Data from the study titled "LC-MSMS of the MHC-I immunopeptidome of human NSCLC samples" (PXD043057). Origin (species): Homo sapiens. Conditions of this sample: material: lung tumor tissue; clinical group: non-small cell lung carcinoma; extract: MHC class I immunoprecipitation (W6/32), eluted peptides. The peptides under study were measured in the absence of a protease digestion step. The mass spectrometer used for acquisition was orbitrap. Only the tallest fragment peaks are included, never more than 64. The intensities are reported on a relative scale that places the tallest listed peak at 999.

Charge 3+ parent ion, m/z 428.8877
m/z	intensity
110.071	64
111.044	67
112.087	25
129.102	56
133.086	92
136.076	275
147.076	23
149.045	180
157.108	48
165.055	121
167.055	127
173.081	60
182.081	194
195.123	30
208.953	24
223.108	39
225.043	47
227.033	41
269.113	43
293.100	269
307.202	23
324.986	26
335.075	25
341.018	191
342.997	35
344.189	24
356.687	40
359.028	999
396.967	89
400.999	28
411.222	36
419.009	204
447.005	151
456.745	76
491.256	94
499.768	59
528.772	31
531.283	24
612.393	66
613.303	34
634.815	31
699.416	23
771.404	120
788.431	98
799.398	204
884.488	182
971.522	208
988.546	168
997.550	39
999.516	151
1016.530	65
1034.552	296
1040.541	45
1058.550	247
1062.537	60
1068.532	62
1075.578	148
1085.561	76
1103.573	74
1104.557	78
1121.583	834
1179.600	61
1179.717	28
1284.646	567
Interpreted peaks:
- 182.08: y1
- 269.11: y2
- 356.69: y6²⁺
- 157.11: b2²⁺
- 1103.57: b9
- 799.40: b6-NH3
- 456.75: b7-NH3²⁺
- 999.52: b8-NH3
- 499.77: b8-H2O²⁺
- 1085.56: b9-H2O
- 1075.58: a9
- 1284.65: precursor
- 112.09: R-NH3 immonium
- 136.08: Y immonium
Peptide: RRMERSLSSY
Conf.: probable, 90%
Modifications: none
Elemental formula: C52H89N19O17S
Theoretical neutral mass: 1283.6405 Da
Mass error: +0.6 ppm
Explained intensity: 25%
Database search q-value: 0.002
Protein match: Golgin subfamily A member 4 (GOLGA4, Q13439)
Residues: 144-153
Species: Homo sapiens
Stretches of unproven order: M3-E4, R5-S8